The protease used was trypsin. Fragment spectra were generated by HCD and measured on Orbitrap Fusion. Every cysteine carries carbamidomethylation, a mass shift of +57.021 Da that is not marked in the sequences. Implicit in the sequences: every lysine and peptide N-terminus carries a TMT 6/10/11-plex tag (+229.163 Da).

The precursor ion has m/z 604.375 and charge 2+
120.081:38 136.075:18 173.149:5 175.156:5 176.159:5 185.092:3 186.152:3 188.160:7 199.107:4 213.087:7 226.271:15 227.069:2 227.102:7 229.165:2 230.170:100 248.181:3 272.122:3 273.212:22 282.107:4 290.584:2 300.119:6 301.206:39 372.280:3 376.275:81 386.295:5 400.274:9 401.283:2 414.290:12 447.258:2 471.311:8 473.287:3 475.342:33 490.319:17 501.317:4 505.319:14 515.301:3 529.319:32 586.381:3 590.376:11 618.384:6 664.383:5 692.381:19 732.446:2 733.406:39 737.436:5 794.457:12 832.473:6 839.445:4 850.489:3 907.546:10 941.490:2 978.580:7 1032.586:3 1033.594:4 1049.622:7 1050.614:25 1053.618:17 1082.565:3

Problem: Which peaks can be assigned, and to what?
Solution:
376.275,y1
475.342,y2
590.376,y3
737.436,y4
794.457,y5
907.546,y6
301.206,b1
414.290,b2
471.311,b3
618.384,b4
733.406,b5
832.473,b6
273.212,a1
386.295,a2
120.081,imm(F)
230.170,cleaved tag

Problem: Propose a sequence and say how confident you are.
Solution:
* ALGFDVK - very strong, 99%

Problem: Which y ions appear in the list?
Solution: y1, y2, y3, y4, y5 and y6.

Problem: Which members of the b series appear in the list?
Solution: b1, b2, b3, b4, b5 and b6.